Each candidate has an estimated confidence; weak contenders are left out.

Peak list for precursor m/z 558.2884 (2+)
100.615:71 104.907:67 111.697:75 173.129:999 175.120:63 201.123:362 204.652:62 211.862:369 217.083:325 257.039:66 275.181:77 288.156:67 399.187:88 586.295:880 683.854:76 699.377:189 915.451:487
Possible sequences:
1) SLSELPENAR [confident]
Modified residues: none; Formula: C46H78N14O18; Theoretical neutral mass: 1114.5619 Da; Backbone bonds with an ion: 5 of 9; Source protein: Adenylosuccinate synthetase (purA, P29726); Location: 385-394; Organism: Bacillus subtilis; Order taken from the database: S1-L2, P6-A9
Annotation: 173.129 a2+; 175.120 y1+; 201.123 b2+; 217.083 int SE; 288.156 b3+; 399.187 b4-H2O+; 586.295 y5+; 699.377 y6+; 915.451 y8+

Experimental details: The material is from Bacillus subtilis subsp. subtilis str. 168. Experimental condition: strain: 168. The proteins had been digested by trypsin. Source instrument: Q Exactive.